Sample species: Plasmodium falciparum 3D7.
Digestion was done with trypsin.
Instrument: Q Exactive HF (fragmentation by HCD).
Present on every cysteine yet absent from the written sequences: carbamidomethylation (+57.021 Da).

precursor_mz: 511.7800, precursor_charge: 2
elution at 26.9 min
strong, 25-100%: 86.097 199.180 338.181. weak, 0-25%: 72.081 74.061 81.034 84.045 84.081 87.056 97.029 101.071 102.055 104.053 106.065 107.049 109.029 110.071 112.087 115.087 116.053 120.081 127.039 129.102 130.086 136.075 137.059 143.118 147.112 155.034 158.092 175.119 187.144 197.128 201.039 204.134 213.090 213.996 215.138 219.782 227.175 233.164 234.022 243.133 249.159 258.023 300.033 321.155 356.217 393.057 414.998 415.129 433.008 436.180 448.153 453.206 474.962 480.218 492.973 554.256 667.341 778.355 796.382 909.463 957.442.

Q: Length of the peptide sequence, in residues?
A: Number of residues: 8.

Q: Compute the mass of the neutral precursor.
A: Mass (neutral) 1021.545 Da, computed as (m/z − 1.00728) × 2.

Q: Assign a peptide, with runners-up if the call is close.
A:
1) LLELTDYR	99%

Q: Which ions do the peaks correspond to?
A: 175.119 [y1+], 338.181 [y2+], 453.206 [y3+], 554.256 [y4+], 667.341 [y5+], 796.382 [y6+], 909.463 [y7+], 227.175 [b2+], 356.217 [b3+], 158.092 [y1-NH3+], 321.155 [y2-NH3+], 436.180 [y3-NH3+], 199.180 [a2+], 187.144 [LT-CO internal], 197.128 [LT-H2O internal], 215.138 [LT internal], 243.133 [LE internal], 74.061 [immonium T], 84.045 [immonium E-H2O], 86.097 [immonium L/I], 102.055 [immonium E], 112.087 [immonium R-NH3], 136.075 [immonium Y]

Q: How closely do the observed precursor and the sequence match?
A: The m/z calculates to 511.7795, so the error is +1.0 ppm.

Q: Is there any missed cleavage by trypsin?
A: No site was missed.

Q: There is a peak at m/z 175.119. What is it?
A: The peak at m/z 175.119 is the ion y1+, which here means the last residue (R), charge 1+.

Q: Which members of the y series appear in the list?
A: y1, y2, y3, y4, y5, y6 and y7.